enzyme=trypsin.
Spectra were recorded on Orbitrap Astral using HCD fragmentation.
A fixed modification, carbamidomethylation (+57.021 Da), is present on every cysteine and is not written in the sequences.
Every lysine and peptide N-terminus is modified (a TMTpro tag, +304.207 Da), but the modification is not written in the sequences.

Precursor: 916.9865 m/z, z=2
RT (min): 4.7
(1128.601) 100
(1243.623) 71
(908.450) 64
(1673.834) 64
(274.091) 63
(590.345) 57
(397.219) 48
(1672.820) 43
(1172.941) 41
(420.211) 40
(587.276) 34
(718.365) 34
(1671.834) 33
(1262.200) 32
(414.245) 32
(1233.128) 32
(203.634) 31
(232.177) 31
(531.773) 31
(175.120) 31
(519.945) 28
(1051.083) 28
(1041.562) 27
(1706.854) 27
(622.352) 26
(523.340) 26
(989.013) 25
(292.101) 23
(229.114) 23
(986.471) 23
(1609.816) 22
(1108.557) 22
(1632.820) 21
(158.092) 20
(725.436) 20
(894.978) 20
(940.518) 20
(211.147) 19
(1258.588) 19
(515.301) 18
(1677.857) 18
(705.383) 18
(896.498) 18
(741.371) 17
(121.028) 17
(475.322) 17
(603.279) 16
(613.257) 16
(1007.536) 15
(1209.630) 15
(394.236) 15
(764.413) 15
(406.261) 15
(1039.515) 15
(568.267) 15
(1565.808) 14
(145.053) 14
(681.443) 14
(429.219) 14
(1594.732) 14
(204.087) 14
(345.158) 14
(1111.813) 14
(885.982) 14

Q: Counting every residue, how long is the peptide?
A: A total of 16 residues.

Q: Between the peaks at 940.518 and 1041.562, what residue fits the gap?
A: Measured gap 101.044 versus residue mass 101.048: a match to threonine (T).

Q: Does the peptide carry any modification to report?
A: None to report.

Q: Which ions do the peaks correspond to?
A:
y1	175.120
y4	414.245
y5	515.301
y7	725.436
y10	940.518
y11	1041.562
y12	1128.601
y13	1243.623
b2	475.322
b3	590.345
b4	705.383
b9	1108.557
y1-NH3	158.092
y4-NH3	397.219

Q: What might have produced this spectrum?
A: GLDDSTGGTPLTPAAR [0.99]

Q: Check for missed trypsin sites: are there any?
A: It has none.